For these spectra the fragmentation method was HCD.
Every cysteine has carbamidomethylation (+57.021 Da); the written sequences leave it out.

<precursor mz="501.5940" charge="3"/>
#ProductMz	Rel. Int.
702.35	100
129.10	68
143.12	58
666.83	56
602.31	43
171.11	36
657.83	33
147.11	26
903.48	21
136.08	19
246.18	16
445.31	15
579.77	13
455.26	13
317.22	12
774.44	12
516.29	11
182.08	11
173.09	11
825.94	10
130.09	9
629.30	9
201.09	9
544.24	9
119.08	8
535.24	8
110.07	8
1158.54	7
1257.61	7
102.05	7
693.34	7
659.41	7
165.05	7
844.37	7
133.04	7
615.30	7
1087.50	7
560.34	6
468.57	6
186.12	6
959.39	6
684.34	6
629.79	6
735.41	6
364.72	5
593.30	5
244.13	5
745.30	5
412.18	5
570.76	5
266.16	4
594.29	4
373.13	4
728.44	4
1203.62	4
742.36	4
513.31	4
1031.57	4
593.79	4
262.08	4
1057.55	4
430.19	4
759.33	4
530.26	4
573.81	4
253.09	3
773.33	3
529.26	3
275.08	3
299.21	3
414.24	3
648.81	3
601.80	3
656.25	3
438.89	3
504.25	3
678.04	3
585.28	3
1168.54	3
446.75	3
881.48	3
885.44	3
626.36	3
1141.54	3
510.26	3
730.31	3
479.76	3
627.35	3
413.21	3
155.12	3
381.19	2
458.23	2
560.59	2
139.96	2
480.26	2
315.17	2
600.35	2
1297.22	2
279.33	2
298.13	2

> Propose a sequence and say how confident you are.
VAEGDKEDVDKAVK (99%)

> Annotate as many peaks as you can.
102.05 (imm(E)) | 129.10 (y1-H2O) | 130.09 (y1-NH3) | 143.12 (a2) | 147.11 (y1) | 171.11 (b2) | 173.09 (internal AE-CO) | 201.09 (internal AE) | 244.13 (internal DK) | 246.18 (y2) | 299.21 (y3-H2O) | 317.22 (y3) | 373.13 (internal AEGD) | 414.24 (internal VDKA) | 430.19 (internal EGDK) | 445.31 (y4) | 458.23 (internal DVDK) | 468.57 (y13(3+)) | 516.29 (y9(2+)) | 560.34 (y5) | 573.81 (y10(2+)) | 593.79 (b11(2+)) | 594.29 (b11(2+)+i) | 602.31 (y11(2+)) | 629.30 (b12(2+)) | 657.83 (y12-H2O(2+)) | 659.41 (y6) | 666.83 (y12(2+)) | 693.34 (y13-H2O(2+)) | 702.35 (y13(2+)) | 774.44 (y7) | 844.37 (b8) | 903.48 (y8) | 1031.57 (y9) | 1168.54 (b11-H2O) | 1203.62 (y11)